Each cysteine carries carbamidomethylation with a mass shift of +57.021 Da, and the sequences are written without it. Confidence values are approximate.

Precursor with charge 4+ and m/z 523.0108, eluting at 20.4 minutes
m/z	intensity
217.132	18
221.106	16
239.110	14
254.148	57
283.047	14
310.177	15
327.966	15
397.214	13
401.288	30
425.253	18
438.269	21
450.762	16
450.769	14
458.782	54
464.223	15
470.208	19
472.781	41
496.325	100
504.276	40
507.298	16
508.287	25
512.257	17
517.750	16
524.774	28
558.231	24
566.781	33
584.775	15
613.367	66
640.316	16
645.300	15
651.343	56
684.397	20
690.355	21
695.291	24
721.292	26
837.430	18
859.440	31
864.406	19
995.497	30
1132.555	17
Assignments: y_3 (401.288) | y_5 (613.367) | y_6 (684.397)
Likeliest peptide: TIHTYHSEGAGGGHAPDIIR - about even
Precursor neutral mass: 2088.014 Da

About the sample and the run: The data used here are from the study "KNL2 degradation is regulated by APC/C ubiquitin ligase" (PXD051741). The material is from Arabidopsis thaliana. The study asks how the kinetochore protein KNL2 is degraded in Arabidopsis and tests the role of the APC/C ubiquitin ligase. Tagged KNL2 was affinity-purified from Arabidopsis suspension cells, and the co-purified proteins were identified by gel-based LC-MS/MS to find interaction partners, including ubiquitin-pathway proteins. Recorded for this sample: extract: IgG bead affinity purification, in-gel tryptic digest. Protein cleavage by trypsin. These spectra were measured on maXis.